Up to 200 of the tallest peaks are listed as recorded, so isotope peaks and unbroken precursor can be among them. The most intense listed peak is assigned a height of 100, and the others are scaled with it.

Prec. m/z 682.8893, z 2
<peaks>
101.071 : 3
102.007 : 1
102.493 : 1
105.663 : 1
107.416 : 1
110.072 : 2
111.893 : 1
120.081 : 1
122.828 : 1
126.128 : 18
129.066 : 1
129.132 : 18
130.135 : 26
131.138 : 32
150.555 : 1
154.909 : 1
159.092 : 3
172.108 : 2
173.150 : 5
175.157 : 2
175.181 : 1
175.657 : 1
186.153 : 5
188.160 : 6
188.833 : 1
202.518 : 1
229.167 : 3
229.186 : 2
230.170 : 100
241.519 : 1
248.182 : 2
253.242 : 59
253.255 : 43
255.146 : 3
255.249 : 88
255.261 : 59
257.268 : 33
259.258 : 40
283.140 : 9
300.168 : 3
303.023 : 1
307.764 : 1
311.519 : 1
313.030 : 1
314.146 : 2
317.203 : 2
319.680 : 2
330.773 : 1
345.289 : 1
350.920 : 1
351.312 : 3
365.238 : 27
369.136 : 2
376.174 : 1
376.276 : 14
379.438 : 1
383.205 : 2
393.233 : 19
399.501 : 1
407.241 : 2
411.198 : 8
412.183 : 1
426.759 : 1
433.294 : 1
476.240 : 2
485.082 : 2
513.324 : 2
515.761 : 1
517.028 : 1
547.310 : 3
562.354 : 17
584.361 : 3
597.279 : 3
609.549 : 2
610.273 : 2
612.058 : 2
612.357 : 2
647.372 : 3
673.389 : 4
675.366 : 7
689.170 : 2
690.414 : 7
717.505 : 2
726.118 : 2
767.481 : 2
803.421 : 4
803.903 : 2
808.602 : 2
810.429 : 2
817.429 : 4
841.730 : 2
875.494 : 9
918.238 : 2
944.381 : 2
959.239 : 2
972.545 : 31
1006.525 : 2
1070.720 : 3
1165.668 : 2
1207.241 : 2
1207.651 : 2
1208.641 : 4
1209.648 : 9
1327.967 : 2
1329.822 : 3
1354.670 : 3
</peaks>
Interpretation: [TMT6plex]-YPGQQWK[TMT6plex], confident
Mods: a TMT 6/10/11-plex tag on the N-terminus and a TMT 6/10/11-plex tag on K7; Cleavages seen: 6 of 6; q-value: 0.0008; Protein: Pyruvate dehydrogenase phosphatase regulatory subunit (MGAL_10B084078, A0A8B6DJK7); Neutral mass: 1363.764 Da
Matched peaks: 376.276 is y_1+; 562.354 is y_2+; 690.414 is y_3+; 875.494 is y_5+; 972.545 is y_6+; 393.233 is b_1+; 547.310 is b_3+; 675.366 is b_4+; 803.421 is b_5+; 673.389 is y_3-NH3+; 365.238 is a_1+; 647.372 is a_4+; 101.071 is imm(Q); 159.092 is imm(W); 230.170 is cleaved tag; 126.128 is tag reporter; 129.132 is tag reporter; 130.135 is tag reporter; 131.138 is tag reporter

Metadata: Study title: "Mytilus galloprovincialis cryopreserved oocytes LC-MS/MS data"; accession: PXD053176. The material is from Mytilus galloprovincialis. Sample details: material: oocytes; multiplexed conditions: seawater control, DMSO 1.5 M, ethylene glycol 1.5 M, each cryoprotectant with flash freezing or monitored slow freezing; fraction: 6. Digestion was done with trypsin. Instrument: LTQ Orbitrap Elite.